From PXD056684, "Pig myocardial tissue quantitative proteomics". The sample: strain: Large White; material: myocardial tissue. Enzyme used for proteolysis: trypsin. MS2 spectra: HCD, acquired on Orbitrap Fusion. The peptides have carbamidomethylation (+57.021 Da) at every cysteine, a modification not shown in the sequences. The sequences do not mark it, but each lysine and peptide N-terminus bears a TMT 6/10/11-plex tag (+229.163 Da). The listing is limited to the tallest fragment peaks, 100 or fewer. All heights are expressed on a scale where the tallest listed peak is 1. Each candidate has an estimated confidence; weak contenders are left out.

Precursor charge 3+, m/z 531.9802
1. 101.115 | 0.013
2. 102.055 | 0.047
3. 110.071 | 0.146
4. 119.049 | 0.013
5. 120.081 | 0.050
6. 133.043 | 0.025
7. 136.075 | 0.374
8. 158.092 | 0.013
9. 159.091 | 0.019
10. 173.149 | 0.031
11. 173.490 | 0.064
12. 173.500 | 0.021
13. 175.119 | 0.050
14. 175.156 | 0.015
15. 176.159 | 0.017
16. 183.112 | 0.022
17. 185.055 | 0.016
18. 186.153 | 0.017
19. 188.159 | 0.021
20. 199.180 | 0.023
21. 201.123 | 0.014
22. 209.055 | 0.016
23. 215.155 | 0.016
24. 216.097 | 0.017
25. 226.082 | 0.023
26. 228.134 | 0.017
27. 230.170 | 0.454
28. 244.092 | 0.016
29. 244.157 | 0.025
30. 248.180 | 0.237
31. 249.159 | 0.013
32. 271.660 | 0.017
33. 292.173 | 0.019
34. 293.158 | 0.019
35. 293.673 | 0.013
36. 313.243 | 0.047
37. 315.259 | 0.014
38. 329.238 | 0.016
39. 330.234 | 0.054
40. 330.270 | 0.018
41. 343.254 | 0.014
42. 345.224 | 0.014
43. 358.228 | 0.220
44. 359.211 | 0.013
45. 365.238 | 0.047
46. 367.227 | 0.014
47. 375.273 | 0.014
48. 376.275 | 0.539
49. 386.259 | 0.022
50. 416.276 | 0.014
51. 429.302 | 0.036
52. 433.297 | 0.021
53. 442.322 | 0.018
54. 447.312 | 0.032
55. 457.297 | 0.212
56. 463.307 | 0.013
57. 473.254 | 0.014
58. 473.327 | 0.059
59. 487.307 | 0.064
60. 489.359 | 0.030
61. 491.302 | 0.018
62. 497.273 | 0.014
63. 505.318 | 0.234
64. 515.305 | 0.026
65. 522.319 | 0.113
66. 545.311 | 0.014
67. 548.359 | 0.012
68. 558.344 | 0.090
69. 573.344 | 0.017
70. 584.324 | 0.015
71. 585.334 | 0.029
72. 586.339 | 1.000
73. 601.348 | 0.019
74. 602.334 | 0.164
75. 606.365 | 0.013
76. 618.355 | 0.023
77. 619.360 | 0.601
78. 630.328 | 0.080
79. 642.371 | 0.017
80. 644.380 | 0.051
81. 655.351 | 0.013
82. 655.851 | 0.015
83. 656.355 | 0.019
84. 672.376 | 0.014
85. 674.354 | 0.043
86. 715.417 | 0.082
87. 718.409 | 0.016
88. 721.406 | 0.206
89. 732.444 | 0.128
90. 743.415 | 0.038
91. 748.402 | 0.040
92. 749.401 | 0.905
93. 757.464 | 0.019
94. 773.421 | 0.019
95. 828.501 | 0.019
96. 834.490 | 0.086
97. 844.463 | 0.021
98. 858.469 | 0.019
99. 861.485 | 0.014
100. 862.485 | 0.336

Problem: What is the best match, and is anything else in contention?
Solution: QVEYLINEK, probability 99%

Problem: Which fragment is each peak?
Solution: y1 = 376.275 | y2 = 505.318 | y3 = 619.360 | y4 = 732.444 | b1 = 358.228 | b2 = 457.297 | b3 = 586.339 | b4 = 749.401 | b5 = 862.485 | y2-H2O = 487.307 | y2-H2O++ = 244.157 | y3-H2O = 601.348 | y3-NH3 = 602.334 | y4-NH3 = 715.417 | y5-NH3 = 828.501 | a1 = 330.234 | a2 = 429.302 | a3 = 558.344 | a4 = 721.406 | a5 = 834.490 | internal NE-CO = 216.097 | internal NE-H2O = 226.082 | internal IN = 228.134 | internal NE = 244.092 | immonium E = 102.055 | immonium Y = 136.075 | tag ion = 230.170

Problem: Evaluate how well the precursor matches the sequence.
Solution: Expected m/z 531.9799; deviation +0.5 ppm.

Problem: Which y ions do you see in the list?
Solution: y1, y2, y3 and y4.